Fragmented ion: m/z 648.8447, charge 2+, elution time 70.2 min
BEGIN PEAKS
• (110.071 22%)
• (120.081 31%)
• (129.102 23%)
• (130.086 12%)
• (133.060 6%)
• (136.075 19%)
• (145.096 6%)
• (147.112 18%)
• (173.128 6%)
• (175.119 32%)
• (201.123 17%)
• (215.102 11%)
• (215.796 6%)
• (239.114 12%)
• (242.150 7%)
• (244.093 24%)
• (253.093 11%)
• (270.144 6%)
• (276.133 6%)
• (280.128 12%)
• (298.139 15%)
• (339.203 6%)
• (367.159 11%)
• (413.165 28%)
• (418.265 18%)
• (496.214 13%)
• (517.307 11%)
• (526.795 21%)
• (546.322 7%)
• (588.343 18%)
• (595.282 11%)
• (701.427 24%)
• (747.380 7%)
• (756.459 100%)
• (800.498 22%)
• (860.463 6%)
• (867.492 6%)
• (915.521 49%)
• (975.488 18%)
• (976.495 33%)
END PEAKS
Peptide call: [Gln->pyro-Glu]-QSVDQPLQTGIK (0.99)
PTMs: cyclisation to pyroglutamate on the N-terminus
Elemental formula: C56H93N15O20
Error: +2.1 ppm
Matched intensity: 35%
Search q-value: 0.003
Marked peaks: 147.112 = y(1); 418.265 = y(4); 546.322 = y(5); 756.459 = y(7); 298.139 = b(3); 413.165 = b(4); 129.102 = y(1)-H2O; 130.086 = y(1)-NH3; 867.492 = y(8)-NH3; 280.128 = b(3)-H2O; 270.144 = a(3); 339.203 = int. QPL

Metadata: Digestion: trypsin. The measurements were made on Q Exactive HF.